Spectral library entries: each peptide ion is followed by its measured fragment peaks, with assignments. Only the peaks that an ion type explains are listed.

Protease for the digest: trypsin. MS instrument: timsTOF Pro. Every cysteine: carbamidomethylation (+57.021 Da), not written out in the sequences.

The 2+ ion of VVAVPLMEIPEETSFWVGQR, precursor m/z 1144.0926
270.179 11 b3
341.251 5 a4
342.180 1 internal PLM
360.198 3 y3
369.248 9 b4
459.268 2 y4
471.225 5 internal PLME
579.382 3 b6
584.308 15 internal PLMEI
645.341 4 y5
710.426 5 b7
839.466 7 b8
879.448 3 y7
924.554 2 a9
952.549 23 b9
980.494 1 y8
1135.566 2 p-NH3 2+
1335.628 21 y11
1448.714 1 y12
1449.709 2 y12 13C
1918.930 47 y16
2017.996 8 y17
2089.036 5 y18
2287.161 100 p
ID confidence: near certain

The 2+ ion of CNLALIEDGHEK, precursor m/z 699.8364
247.084 5 a2
258.050 11 b2-NH3
299.170 5 internal NLA
360.169 14 a3
371.133 8 b3-NH3
388.165 33 b3
413.208 8 y3
439.152 15 internal EDGH
442.173 22 b4-NH3
459.197 12 b4
470.232 18 y4
555.254 8 b5-NH3
585.261 19 y5
696.295 10 y6-H2O
714.304 74 y6
809.379 4 y7-H2O
827.385 84 y7
940.469 100 y8
993.500 8 y9-H2O
1011.505 46 y9
1012.511 47 y9 13C
1124.600 9 y10
ID confidence: near certain